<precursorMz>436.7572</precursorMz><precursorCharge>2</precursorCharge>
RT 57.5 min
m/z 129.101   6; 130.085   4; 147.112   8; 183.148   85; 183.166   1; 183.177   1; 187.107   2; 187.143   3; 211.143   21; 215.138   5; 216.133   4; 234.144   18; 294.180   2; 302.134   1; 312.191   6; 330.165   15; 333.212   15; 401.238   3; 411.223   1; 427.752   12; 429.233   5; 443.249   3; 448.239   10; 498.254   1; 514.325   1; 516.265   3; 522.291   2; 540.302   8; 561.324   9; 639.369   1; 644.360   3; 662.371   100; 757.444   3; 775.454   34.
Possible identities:
* PITLDVSK [secure, 99%]
Elemental formula: C39H69N9O13
Theoretical neutral mass: 871.5015 Da
Explained intensity: 97%
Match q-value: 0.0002
Fragment ions: 147.112 -> y(1) | 234.144 -> y(2) | 333.212 -> y(3) | 448.239 -> y(4) | 561.324 -> y(5) | 662.371 -> y(6) | 775.454 -> y(7) | 211.143 -> b(2) | 312.191 -> b(3) | 540.302 -> b(5) | 639.369 -> b(6) | 129.101 -> y(1)-H2O | 130.085 -> y(1)-NH3 | 216.133 -> y(2)-H2O | 644.360 -> y(6)-H2O | 757.444 -> y(7)-H2O | 294.180 -> b(3)-H2O | 522.291 -> b(5)-H2O | 183.148 -> a(2) | 427.752 -> parent-H2O^2+ | 187.107 -> VS internal | 187.143 -> IT-CO internal | 215.138 -> IT internal | 302.134 -> DVS internal | 330.165 -> TLD internal | 429.233 -> TLDV internal | 443.249 -> ITLD internal

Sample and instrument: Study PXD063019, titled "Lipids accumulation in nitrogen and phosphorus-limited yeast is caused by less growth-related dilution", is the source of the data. Species in the dataset: Yarrowia lipolytica and Rhodotorula toruloides. Sample details: strain: IFO0880; material: cells; method: label-free data-dependent acquisition, Orbitrap Fusion Lumos. Proteins were digested with trypsin. The spectra were recorded with HCD fragmentation.